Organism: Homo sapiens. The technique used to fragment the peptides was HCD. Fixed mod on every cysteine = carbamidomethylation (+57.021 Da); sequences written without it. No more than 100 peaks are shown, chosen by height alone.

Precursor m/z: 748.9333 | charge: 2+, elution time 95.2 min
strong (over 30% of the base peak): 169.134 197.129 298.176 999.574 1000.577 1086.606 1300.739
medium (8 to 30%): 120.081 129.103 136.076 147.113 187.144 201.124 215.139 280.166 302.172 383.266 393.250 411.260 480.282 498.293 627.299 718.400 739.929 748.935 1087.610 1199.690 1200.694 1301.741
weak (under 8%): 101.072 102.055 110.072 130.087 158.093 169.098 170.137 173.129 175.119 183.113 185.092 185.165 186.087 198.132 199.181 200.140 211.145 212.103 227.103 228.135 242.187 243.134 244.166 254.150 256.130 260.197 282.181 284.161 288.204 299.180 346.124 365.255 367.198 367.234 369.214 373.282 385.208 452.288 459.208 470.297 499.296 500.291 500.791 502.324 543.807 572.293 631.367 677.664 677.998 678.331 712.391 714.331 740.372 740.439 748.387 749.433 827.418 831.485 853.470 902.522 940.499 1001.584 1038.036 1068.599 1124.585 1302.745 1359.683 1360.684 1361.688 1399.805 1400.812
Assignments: y(1) +K (147.11), y(2) +L (260.20), y(3) +L (373.28), y(4) +E (502.32), y(5) +Q(deam) (631.37), y(6) +S (718.40), y(7) +L (831.49), y(8) +A (902.52), y(9) +P (999.57), y(9) 2+ (500.29), y(10) +S (1086.61), y(10) 2+ (543.81), y(11) +L (1199.69), y(12) +T (1300.74), y(13) +V (1399.81), b(2) +PV (197.13), b(3) +T (298.18), b(4) +L (411.26), b(5) +S (498.29), b(11) (1124.59), y(1)-H2O (129.10), y(1)-NH3 (130.09), y(2)-H2O (242.19), y(10)-H2O (1068.60), b(3)-H2O (280.17), b(4)-H2O (393.25), b(5)-H2O (480.28), a(2) (169.13), a(4) (383.27), a(5) (470.30), parent-H2O 2+ (739.93), parent 2+ (748.94), internal PA (169.10), internal VT-CO (173.13), internal VT-H2O (183.11), internal SP (185.09), internal TL-CO (187.14), internal VT (201.12), internal TL (215.14), internal EL (243.13), internal SPA (256.13), internal PAL (282.18), internal TLS-H2O (284.16), internal TLS (302.17), internal SQ(deam)E (346.12), internal LSPA (369.21), internal LSQ(deam)E (459.21), internal PALSQ(deam)E (627.30), imm(E) (102.06), a(2) isotope (170.14), b(2) isotope (198.13), b(3) isotope (299.18), b(5) isotope (499.30), y(9) 2+ isotope (500.79), parent 2+ isotope (749.43), y(9) isotope (1000.58), y(9) 2nd isotope (1001.58), y(10) isotope (1087.61), y(11) isotope (1200.69), y(12) isotope (1301.74), y(12) 2nd isotope (1302.75), y(13) isotope (1400.81)
Suggested sequence: PVTLSPALSQ(deam)ELLK
P(correct): 99%
Mods: deamidation on Q10 | Molecular formula: C68H117N15O22 | Precursor mass error: +1.5 ppm | From protein: Involucrin (IVL, P07476) | Species: Homo sapiens | Order not fixed by the main ion series: none